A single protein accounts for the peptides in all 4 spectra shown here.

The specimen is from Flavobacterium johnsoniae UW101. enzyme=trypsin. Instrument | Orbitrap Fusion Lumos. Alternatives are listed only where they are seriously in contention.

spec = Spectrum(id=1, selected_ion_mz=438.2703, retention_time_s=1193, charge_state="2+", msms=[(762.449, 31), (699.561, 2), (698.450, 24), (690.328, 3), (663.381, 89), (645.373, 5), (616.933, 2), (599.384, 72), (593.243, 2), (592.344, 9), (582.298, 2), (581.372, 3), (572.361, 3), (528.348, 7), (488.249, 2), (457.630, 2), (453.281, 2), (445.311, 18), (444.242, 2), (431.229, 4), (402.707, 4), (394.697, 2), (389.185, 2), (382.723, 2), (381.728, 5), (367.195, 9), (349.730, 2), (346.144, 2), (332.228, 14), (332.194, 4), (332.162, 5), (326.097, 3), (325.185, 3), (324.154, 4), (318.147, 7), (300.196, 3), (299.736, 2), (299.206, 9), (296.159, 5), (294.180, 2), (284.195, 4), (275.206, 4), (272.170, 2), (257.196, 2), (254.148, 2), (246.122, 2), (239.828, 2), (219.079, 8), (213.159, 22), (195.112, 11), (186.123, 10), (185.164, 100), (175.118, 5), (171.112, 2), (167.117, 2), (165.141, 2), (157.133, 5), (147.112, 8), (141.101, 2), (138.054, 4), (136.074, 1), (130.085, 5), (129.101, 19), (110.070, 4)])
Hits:
1. IVAM[+15.9949]IGKK (99%)
Interpreted peaks:
129.101 y_1-H2O
130.085 y_1-NH3
147.112 y_1
171.112 VA internal
185.164 a_2
186.123 GK internal
213.159 b_2
219.079 AM[+15.9949] internal
257.196 y_2-H2O
275.206 y_2
284.195 b_3
299.206 IGK internal
300.196 y_6-CH4SO++
318.147 VAM[+15.9949] internal
332.162 AM[+15.9949]I internal
332.194 y_6++
332.228 y_3
349.730 y_7-CH4SO++
381.728 y_7++
389.185 AM[+15.9949]IG internal
431.229 b_4
445.311 y_4
528.348 y_5-CH4SO
592.344 y_5
599.384 y_6-CH4SO
663.381 y_6
698.450 y_7-CH4SO
762.449 y_7

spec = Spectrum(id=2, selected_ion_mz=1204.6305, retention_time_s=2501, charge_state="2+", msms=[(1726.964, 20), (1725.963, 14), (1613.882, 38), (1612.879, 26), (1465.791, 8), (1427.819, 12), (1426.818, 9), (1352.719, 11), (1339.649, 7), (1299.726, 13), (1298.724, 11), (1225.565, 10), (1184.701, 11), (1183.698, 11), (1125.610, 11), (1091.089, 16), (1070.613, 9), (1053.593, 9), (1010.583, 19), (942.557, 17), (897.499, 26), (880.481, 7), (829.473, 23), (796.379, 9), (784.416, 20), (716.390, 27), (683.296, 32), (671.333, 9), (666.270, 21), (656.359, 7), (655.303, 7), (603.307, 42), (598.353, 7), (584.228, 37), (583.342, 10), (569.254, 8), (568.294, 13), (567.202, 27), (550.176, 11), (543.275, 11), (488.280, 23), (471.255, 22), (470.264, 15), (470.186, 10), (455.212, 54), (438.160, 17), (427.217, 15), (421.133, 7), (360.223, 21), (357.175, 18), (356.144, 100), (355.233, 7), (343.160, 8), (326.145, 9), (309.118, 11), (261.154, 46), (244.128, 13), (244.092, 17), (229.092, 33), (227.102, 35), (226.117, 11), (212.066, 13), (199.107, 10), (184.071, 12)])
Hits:
1. NNPEEVIGEKDIQLLIDQVNK (99%)
Interpreted peaks:
199.107 PE-CO internal
212.066 b_2-NH3
227.102 PE internal
229.092 b_2
244.092 DQ internal
244.128 y_2-NH3
261.154 y_2
309.118 b_3-NH3
326.145 b_3
343.160 DQV internal
355.233 IQL internal
356.144 PEE internal
357.175 DIQ internal
360.223 y_3
438.160 b_4-NH3
455.212 PEEV internal
470.186 NPEE internal
471.255 y_4-NH3
488.280 y_4
567.202 b_5-NH3
568.294 PEEVI internal
583.342 y_10-H2O++
584.228 b_5
603.307 y_5
655.303 a_6
666.270 b_6-NH3
683.296 b_6
716.390 y_6
796.379 b_7
829.473 y_7
942.557 y_8
1053.593 y_9-NH3
1070.613 y_9
1183.698 y_10
1184.701 y_10 isotope
1225.565 b_11
1298.724 y_11
1299.726 y_11 isotope
1426.818 y_12
1427.819 y_12 isotope
1612.879 y_14
1613.882 y_14 isotope
1725.963 y_15
1726.964 y_15 isotope

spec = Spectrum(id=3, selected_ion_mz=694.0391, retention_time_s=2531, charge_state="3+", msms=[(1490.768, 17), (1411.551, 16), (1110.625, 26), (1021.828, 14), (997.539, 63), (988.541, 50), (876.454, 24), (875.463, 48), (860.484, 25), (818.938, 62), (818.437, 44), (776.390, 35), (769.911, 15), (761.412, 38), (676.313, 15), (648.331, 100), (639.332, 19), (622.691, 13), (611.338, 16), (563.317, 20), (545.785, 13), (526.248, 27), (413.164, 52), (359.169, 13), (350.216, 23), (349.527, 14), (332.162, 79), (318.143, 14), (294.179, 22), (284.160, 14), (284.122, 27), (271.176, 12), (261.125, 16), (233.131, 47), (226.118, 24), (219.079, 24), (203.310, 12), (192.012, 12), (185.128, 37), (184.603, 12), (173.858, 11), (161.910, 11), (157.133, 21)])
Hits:
1. LAM[+15.9949]LPGEEIIHVLPQEFK (99%)
Interpreted peaks:
157.133 a_2
185.128 b_2
284.122 PGE internal
294.179 y_2
332.162 b_3
350.216 IHV internal
413.164 PGEE internal
526.248 PGEEI internal
639.332 PGEEII internal
648.331 y_5
761.412 y_6
769.911 y_13++
818.437 y_14++
818.938 y_14++ isotope
860.484 y_7
997.539 y_8
1110.625 y_9

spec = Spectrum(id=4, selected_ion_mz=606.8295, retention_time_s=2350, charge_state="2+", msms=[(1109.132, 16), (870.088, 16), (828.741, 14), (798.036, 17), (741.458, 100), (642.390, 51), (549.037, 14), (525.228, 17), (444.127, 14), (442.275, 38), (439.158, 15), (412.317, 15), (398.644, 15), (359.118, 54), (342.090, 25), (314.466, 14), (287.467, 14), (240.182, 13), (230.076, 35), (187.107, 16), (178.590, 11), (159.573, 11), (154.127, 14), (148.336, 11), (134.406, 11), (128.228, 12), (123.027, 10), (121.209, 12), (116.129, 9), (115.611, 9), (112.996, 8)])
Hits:
1. DNEIVSIPGLR (99%)
Interpreted peaks:
187.107 VS internal
230.076 b_2
342.090 b_3-NH3
359.118 b_3
442.275 y_4
642.390 y_6
741.458 y_7

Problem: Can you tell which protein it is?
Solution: Cell division protein FtsA (ftsA, A5FIX0).

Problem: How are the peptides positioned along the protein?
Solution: IVAMIGKK (17-24), NNPEEVIGEKDIQLLIDQVNK (97-117), LAMLPGEEIIHVLPQEFK (118-135), DNEIVSIPGLR (270-280).

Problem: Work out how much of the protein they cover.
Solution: The protein has 470 residues and they cover 58 of them (12%).